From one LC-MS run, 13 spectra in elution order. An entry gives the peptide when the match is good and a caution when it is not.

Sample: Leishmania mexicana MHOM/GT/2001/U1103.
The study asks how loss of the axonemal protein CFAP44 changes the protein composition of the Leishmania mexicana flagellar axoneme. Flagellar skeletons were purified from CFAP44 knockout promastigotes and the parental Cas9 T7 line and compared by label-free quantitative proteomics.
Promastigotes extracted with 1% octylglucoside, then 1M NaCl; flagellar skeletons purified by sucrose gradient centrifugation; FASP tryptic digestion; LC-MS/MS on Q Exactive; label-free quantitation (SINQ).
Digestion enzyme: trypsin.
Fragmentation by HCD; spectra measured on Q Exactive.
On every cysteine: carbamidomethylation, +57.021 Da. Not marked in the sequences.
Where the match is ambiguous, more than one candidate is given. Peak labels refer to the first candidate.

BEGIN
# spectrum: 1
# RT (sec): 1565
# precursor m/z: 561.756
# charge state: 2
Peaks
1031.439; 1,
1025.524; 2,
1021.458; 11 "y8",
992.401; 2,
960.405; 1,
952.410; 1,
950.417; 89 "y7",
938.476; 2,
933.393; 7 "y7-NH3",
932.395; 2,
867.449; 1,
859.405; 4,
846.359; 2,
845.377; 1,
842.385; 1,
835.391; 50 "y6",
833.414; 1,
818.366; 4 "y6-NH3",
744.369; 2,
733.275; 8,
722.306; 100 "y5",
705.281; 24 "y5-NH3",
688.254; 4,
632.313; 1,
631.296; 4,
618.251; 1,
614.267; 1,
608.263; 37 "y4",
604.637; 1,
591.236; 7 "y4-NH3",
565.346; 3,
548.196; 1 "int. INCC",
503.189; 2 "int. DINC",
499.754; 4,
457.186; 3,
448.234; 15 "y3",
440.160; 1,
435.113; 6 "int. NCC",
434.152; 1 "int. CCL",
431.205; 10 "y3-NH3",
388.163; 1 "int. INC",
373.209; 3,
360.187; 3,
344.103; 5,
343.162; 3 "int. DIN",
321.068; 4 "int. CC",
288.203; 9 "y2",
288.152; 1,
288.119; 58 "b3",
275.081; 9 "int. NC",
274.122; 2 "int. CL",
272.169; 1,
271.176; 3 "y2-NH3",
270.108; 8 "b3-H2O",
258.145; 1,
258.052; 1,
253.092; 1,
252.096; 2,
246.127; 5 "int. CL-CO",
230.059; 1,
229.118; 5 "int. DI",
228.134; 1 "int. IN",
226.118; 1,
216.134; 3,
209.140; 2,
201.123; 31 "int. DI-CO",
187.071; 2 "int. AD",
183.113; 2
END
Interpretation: TADINCCLR - 99%
Elemental formula: C43H75N15O16S2

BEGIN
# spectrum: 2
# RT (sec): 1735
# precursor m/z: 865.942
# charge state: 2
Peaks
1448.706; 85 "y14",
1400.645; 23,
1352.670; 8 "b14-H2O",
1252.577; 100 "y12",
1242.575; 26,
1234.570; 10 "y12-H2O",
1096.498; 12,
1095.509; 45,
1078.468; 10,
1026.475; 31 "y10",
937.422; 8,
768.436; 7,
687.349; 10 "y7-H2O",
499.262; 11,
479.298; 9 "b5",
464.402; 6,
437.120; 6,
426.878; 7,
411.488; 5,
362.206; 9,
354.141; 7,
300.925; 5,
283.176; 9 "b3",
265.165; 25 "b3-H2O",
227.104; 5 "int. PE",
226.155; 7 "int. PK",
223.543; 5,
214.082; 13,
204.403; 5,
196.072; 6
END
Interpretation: GPKPVPEGYTSGSIADR - 60%; alternatively other - 40%
Likely co-fragmented peptide: GSSVSAFGTSYTSHSGAK (2+), giving y4 362.206, y5 499.262, y11 1095.509, y12 1242.575, y14 1400.645

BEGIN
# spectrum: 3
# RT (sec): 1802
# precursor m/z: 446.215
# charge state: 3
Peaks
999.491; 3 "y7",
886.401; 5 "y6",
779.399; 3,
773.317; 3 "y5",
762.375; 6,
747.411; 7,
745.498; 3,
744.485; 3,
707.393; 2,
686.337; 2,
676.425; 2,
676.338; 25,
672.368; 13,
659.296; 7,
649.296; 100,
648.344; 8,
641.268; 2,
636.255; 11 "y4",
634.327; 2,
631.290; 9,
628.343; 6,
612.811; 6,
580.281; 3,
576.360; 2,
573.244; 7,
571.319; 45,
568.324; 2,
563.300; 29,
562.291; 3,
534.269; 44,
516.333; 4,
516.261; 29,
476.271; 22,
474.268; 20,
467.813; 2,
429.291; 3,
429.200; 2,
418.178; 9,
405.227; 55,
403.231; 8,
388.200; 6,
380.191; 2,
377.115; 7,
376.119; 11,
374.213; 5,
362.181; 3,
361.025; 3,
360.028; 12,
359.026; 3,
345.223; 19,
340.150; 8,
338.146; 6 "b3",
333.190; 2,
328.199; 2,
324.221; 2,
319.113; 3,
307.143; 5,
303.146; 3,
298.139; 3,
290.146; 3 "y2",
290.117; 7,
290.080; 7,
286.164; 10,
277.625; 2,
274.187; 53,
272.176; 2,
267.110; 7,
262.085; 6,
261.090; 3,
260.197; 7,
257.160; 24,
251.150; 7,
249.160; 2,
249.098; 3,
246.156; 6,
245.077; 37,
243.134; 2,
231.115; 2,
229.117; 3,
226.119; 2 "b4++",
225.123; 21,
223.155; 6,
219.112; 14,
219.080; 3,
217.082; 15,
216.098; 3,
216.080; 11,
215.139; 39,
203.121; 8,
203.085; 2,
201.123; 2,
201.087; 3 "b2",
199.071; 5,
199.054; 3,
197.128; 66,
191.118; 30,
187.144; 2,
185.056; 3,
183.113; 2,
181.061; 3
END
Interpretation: AEHLLHCWDR - 90%
Elemental formula: C58H85N19O16S

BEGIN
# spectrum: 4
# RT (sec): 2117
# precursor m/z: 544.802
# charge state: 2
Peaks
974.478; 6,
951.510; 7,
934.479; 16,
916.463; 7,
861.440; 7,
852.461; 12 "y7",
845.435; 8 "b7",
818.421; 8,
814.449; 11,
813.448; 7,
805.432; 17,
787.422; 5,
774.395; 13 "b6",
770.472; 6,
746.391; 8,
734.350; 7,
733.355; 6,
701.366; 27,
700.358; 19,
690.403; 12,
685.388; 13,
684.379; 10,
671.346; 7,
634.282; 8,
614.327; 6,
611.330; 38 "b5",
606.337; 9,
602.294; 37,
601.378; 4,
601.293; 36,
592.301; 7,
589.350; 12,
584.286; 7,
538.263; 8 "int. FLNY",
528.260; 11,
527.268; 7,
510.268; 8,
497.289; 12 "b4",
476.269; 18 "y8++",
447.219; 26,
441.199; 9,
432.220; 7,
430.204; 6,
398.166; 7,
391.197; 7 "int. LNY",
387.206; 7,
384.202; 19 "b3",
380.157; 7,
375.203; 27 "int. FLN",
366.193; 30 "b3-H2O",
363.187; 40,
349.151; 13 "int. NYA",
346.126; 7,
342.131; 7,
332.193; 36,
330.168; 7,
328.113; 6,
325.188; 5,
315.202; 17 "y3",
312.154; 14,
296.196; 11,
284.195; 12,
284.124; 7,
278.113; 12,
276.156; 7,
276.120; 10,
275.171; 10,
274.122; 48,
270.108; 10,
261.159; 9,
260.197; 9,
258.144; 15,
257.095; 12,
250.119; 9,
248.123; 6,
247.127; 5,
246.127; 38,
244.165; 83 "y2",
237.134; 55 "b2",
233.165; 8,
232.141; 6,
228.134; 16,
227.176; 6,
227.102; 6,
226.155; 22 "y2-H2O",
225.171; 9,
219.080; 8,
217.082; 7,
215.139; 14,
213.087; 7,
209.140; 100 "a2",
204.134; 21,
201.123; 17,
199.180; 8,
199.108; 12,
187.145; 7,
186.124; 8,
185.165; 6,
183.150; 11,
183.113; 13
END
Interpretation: HVFLNYAPK - 90%
Elemental formula: C53H77N13O12

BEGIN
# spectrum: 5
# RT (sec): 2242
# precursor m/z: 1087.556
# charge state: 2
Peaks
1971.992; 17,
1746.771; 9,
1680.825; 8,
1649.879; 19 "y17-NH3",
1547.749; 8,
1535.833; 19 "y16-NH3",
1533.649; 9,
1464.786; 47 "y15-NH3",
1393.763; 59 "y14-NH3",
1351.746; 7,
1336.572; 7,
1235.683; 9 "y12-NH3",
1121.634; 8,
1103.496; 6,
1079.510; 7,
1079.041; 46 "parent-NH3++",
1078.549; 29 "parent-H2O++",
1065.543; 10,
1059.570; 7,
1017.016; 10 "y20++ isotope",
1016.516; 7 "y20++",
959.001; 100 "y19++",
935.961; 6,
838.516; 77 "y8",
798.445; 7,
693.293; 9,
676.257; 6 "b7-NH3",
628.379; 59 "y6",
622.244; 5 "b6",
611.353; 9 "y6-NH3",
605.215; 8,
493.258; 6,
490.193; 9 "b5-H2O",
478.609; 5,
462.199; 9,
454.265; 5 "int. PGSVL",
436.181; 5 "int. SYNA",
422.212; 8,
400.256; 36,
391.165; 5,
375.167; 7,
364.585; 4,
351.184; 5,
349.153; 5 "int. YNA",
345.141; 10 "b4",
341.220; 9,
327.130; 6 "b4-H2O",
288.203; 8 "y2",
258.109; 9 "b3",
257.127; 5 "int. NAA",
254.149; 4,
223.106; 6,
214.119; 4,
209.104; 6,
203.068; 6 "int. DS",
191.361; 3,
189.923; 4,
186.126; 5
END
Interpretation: AADSYNAAGTNSGRPLPGSVLR - 90%
Elemental formula: C91H148N30O32

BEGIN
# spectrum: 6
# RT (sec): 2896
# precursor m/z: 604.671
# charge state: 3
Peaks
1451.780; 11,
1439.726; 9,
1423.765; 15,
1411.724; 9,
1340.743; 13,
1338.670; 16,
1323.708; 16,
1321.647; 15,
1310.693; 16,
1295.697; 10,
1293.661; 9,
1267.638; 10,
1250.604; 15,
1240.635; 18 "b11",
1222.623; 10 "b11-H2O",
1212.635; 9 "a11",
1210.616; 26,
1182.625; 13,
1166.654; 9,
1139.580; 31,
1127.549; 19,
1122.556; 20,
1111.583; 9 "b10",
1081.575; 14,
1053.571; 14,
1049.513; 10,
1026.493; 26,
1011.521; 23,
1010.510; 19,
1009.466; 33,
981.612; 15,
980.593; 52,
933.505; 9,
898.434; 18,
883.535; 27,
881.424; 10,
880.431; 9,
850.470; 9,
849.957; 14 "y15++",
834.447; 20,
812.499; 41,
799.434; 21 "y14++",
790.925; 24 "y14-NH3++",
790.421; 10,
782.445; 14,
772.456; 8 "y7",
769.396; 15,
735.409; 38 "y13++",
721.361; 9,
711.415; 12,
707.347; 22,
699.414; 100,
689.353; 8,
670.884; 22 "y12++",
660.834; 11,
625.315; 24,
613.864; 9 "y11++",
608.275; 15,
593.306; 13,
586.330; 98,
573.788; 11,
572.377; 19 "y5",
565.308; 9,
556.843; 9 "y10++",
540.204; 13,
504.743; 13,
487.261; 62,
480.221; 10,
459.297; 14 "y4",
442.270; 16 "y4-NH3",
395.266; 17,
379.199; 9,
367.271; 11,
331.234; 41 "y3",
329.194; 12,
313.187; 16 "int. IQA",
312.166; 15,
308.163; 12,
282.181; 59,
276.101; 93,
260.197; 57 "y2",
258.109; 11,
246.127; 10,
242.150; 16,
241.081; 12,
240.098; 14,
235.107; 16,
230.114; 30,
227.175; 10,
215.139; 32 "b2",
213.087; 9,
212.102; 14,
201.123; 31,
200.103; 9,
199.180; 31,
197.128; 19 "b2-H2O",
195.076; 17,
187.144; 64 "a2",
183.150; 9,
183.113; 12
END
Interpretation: LTQENNALRAEIQALK - 99%
Elemental formula: C77H134N24O26
Likely co-fragmented peptide: EVPAIIVGTPGR (2+), giving y3 329.194, y5 487.261, y6 586.330, y7 699.414, y8 812.499, y9 883.535, y10 980.593

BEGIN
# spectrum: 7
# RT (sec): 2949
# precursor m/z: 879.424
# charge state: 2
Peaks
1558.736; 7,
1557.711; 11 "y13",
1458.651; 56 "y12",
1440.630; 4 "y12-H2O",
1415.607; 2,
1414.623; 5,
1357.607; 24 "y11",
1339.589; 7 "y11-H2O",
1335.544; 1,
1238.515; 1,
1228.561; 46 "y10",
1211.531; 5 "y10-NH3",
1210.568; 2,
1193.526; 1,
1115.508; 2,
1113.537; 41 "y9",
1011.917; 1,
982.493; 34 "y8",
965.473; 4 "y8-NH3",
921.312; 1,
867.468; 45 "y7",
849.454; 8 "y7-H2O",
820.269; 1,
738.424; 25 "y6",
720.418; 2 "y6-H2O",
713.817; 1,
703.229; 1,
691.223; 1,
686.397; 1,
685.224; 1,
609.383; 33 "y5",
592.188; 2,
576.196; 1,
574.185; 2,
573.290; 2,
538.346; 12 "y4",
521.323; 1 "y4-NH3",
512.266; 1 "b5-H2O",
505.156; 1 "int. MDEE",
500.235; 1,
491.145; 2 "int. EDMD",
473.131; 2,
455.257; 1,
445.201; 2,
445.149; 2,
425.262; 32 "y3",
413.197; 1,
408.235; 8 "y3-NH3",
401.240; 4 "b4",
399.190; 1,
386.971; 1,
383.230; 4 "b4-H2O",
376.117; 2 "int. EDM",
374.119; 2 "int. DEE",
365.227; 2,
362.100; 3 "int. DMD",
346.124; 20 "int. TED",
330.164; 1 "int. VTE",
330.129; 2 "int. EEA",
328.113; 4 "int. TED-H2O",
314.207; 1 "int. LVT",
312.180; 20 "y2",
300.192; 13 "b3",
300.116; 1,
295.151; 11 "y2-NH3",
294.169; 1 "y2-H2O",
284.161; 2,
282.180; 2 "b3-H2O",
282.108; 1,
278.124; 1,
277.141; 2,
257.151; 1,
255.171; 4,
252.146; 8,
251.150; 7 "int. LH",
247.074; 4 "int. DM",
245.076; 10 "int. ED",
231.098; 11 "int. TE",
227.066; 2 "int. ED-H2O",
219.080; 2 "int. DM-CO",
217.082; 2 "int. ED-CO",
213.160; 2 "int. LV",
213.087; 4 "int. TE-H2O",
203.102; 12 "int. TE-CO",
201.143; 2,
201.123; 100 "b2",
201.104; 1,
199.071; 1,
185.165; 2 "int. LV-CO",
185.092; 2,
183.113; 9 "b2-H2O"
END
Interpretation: SLVTEDMDEEAILHR - 99%
Elemental formula: C73H120N20O28S

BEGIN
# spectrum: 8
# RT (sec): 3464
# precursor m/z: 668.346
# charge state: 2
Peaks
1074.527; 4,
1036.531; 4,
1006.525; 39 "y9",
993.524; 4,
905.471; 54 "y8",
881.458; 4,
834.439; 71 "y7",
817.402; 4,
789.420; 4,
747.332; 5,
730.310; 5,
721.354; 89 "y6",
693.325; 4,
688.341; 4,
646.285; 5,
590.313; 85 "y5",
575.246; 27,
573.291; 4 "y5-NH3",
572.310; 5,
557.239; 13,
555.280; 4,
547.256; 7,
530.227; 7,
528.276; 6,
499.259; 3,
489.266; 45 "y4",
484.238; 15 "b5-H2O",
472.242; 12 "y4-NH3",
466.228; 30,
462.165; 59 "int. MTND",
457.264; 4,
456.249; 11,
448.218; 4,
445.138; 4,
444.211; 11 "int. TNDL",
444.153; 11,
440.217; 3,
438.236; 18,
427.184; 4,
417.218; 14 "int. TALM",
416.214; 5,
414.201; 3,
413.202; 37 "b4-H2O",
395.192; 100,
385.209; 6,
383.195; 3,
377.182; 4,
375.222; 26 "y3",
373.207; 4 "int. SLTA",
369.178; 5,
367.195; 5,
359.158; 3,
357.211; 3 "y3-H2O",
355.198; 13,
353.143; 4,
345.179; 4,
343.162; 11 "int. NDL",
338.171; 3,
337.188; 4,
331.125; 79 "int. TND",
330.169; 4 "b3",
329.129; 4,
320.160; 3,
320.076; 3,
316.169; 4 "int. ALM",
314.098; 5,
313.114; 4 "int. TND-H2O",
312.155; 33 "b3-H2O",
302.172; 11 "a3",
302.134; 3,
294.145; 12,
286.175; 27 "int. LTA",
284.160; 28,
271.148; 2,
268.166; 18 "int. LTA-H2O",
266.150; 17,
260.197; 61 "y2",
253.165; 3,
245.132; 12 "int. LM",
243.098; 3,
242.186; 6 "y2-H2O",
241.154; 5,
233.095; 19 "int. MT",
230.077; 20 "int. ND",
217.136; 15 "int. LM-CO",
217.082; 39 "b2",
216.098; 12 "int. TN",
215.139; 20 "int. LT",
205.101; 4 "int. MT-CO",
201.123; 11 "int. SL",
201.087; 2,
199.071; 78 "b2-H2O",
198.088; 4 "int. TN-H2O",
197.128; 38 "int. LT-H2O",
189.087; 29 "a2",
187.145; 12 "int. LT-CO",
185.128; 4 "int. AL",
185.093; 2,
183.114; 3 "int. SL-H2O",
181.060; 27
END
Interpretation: ESLTALMTNDLK - 99%
Elemental formula: C56H98N14O21S

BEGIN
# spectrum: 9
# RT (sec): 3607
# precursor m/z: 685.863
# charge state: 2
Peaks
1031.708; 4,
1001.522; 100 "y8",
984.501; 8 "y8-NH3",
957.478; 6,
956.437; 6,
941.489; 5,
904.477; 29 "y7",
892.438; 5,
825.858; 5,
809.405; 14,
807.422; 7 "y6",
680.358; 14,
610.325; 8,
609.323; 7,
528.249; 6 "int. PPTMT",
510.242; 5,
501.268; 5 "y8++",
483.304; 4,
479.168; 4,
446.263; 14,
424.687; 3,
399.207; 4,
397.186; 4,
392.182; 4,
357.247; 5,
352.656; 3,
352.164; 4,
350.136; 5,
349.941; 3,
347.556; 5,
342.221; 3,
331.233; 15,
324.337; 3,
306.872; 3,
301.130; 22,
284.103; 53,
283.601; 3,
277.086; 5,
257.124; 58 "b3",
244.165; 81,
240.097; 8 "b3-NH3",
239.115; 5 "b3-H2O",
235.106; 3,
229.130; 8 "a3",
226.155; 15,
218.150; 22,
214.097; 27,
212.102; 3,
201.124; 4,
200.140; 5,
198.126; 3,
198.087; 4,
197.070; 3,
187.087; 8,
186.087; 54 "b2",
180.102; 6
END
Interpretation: NAALPPTMTIWR - 90%
Elemental formula: C62H99N17O16S
Likely co-fragmented peptide: WNLM(ox)EAYDLAK (2+), giving y2 218.150, b2 301.130, y3 331.233, y4 446.263, y5 609.323, y7 809.405, y8 956.437

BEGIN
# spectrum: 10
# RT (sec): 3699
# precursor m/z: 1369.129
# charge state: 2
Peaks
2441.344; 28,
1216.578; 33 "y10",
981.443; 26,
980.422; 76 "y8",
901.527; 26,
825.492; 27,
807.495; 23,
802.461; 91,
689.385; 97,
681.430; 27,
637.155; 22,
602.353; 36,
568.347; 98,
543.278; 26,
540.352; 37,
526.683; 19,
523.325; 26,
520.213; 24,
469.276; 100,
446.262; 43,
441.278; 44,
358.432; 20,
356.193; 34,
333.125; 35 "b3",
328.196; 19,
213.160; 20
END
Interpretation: TACLSNEEFIQDLHVSDWSETQK - 60%; alternatively other - 40%

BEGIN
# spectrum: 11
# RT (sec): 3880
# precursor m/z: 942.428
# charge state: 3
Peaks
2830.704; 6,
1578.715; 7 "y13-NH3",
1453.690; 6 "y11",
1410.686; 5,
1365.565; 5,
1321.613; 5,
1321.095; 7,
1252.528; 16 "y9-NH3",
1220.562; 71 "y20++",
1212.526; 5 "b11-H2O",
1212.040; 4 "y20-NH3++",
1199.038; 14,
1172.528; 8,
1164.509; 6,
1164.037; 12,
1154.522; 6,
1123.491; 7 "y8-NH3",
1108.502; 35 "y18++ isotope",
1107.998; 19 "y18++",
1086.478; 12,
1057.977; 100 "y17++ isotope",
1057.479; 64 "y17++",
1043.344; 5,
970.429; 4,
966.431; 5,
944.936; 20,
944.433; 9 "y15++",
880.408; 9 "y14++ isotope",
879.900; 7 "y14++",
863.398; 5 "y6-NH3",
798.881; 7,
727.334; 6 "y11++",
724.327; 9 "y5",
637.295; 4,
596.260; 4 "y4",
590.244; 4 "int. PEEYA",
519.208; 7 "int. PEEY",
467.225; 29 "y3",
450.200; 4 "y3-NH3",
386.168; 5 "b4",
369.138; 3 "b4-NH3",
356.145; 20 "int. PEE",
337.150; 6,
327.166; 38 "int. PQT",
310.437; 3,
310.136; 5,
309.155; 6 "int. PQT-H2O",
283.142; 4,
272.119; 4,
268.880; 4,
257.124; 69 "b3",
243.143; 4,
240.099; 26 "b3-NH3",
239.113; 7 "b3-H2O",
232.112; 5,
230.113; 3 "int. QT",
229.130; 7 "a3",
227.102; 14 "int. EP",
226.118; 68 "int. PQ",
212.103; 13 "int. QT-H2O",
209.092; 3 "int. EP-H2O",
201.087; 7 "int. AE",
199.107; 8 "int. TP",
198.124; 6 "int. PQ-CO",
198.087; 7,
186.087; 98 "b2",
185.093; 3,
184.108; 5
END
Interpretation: NAAEPQTPEEYAAAIEEMRQEYER - 90%
Elemental formula: C119H181N33O45S

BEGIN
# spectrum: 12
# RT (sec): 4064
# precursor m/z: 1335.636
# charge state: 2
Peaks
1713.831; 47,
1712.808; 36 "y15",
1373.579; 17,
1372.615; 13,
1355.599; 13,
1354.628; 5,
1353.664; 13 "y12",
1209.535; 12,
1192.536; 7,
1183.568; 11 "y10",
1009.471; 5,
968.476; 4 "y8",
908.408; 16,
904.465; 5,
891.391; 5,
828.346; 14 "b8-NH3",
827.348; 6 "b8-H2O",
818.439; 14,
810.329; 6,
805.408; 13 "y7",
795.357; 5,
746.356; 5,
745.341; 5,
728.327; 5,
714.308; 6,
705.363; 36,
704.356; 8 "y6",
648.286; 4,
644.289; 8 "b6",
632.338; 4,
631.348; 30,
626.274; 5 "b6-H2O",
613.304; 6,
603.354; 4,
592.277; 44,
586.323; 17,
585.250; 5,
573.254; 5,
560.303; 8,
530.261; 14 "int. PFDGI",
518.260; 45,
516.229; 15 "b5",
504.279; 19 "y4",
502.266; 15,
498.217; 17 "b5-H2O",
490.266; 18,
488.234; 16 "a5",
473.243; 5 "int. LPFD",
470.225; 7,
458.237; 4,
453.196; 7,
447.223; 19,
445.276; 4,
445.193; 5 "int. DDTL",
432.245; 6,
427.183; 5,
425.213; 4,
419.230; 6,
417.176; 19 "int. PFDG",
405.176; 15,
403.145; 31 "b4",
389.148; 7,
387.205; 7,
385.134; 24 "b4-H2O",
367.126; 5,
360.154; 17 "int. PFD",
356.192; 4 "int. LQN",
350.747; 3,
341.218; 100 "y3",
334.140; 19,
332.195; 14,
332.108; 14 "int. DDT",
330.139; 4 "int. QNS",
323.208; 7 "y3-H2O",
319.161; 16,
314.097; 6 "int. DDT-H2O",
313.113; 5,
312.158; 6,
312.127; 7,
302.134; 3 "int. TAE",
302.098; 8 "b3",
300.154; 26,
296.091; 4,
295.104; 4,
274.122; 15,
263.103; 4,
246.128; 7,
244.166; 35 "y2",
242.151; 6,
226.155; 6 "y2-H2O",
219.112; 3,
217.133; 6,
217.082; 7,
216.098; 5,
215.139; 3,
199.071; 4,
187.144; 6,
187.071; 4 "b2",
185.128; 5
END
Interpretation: ADDTLQNSLPFDGITNYTAEYPPK - 99%
Elemental formula: C119H176N28O42

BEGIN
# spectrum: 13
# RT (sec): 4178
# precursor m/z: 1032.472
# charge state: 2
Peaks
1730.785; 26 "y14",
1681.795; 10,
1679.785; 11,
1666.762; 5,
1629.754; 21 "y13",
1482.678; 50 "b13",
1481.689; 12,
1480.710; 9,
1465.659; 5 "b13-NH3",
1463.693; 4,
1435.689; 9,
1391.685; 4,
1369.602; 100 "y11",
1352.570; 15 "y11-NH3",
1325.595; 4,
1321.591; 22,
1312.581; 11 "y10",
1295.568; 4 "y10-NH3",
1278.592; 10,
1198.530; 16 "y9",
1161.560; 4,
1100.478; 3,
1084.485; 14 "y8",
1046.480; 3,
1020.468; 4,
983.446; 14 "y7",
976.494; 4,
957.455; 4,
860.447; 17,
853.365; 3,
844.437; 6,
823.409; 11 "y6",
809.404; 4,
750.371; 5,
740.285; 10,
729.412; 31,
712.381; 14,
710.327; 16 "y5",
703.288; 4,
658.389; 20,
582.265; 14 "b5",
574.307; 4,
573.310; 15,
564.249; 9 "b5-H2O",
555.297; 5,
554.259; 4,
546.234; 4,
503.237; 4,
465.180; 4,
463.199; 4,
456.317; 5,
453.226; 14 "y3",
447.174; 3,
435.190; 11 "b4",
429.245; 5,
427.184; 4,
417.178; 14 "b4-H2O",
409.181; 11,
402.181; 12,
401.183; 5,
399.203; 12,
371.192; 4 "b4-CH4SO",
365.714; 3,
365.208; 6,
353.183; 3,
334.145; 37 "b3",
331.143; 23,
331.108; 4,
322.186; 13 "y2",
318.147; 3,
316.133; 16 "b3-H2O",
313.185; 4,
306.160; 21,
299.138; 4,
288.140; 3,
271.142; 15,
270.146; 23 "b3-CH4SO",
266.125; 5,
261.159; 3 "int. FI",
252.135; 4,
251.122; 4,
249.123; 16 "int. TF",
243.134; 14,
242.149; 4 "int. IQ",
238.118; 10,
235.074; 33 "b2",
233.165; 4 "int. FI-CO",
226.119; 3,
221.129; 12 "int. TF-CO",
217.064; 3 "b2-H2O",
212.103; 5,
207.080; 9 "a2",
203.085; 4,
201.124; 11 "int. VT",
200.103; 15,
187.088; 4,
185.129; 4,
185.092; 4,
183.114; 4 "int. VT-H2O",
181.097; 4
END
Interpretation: M(ox)SVTFIGNNTCIQEMFR - 99%
Elemental formula: C87H138N24O28S3
Likely co-fragmented peptide: MAQALEMFGPTEDALHQAGIEFVHPAEEVEDGNLNRR (4+), giving b2 203.085, b3 331.143, b4 402.181, y6 729.412, y7 844.437